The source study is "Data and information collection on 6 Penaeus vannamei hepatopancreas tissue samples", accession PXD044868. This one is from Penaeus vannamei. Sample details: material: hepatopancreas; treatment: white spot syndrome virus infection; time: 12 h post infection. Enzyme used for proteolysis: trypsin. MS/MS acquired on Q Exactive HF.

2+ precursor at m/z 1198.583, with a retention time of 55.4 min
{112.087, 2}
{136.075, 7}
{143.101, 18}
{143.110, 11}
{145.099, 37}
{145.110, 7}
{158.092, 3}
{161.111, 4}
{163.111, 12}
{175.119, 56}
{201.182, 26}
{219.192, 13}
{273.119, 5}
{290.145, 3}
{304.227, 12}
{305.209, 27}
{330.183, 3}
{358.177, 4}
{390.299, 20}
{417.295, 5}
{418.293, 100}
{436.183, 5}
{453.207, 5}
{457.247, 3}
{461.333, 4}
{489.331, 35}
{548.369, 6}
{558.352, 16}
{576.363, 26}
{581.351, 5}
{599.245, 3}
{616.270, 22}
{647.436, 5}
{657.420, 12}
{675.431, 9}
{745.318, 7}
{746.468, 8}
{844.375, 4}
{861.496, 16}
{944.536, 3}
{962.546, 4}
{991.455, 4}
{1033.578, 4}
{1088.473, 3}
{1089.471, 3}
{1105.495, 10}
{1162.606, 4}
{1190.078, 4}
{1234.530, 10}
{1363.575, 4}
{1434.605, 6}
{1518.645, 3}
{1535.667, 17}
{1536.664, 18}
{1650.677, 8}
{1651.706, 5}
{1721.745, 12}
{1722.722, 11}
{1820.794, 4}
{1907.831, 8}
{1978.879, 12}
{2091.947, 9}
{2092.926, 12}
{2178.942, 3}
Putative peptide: (+304.21)-IASVADTAEENFVEYYDR
Certainty: 99%
Alternative assignments: none
PTMs: an iTRAQ 8-plex tag on the N-terminus | Calculated monoisotopic mass: 2395.1486 Da | Intensity explained: 73% | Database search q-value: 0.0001 | Cleavage: one end was not made by the enzyme | Residues whose order the peaks leave open: none
What each peak is:
* 112.087 = imm R-NH3
* 136.075 = imm Y
* 158.092 = y1-NH3
* 175.119 = y1
* 273.119 = y2-NH3
* 290.145 = y2
* 305.209 = intact tag
* 390.299 = a1
* 418.293 = b1
* 436.183 = y3-NH3
* 453.207 = y3
* 461.333 = a2
* 489.331 = b2
* 548.369 = a3
* 558.352 = b3-H2O
* 576.363 = b3
* 599.245 = y4-NH3
* 616.270 = y4
* 647.436 = a4
* 657.420 = b4-H2O
* 675.431 = b4
* 745.318 = y5
* 746.468 = b5
* 844.375 = y6
* 861.496 = b6
* 944.536 = b7-H2O
* 962.546 = b7
* 991.455 = y7
* 1033.578 = b8
* 1088.473 = y8-NH3
* 1089.471 = y8-NH3 13C
* 1105.495 = y8
* 1162.606 = b9
* 1190.078 = precursor-NH3^2
* 1234.530 = y9
* 1363.575 = y10
* 1434.605 = y11
* 1518.645 = y12-NH3
* 1535.667 = y12
* 1536.664 = y12 13C
* 1650.677 = y13
* 1721.745 = y14
* 1820.794 = y15
* 1907.831 = y16
* 1978.879 = y17